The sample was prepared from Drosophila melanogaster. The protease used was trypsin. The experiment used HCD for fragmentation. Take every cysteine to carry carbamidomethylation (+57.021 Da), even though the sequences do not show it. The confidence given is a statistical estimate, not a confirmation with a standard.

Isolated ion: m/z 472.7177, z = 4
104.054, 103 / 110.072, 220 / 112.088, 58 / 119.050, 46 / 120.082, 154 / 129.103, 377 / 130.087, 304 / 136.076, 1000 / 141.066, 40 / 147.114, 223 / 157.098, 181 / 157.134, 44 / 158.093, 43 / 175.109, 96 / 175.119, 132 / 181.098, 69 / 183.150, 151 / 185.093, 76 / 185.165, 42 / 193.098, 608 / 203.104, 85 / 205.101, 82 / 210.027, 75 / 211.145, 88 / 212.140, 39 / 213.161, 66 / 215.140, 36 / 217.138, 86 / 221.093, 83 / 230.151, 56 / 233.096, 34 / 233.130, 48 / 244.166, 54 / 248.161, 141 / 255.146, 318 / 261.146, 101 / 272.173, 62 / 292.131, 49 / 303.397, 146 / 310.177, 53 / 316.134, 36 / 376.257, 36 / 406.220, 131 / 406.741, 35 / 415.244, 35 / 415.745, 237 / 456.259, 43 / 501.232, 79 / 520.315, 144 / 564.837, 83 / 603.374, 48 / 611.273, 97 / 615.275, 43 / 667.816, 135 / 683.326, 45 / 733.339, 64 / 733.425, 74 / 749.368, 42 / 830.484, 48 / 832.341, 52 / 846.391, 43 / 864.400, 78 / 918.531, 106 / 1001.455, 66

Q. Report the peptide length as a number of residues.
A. Number of residues: 16.

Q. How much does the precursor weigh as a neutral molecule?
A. Neutral mass: 1886.842 Da; formula: (m/z − 1.00728) × 4.

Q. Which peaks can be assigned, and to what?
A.
136.076: Imm-Y
193.098: a2
129.103: y1-H2O
130.087: y1-NH3
147.114: y1
110.072: Imm-H
248.161: y2
667.816: y11 2+
104.054: Imm-M
611.273: y10 2+
175.109: internal TT-CO
203.104: internal TT
221.093: b2
205.101: internal TM-CO
501.232: y8 2+
864.400: y7
185.093: internal TT-H2O
1001.455: y8
733.339: y12 2+
230.151: y2-H2O
846.391: y7-H2O
749.368: y6
376.257: y3
233.096: internal TM

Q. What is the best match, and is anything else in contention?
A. GYTTMLGYHDDEEKTK
Confidence in the match: 99%

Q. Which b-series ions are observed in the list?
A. b2.

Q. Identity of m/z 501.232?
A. m/z 501.232 represents y8 2+, namely the last 8 residues (HDDEEKTK), charge 2+.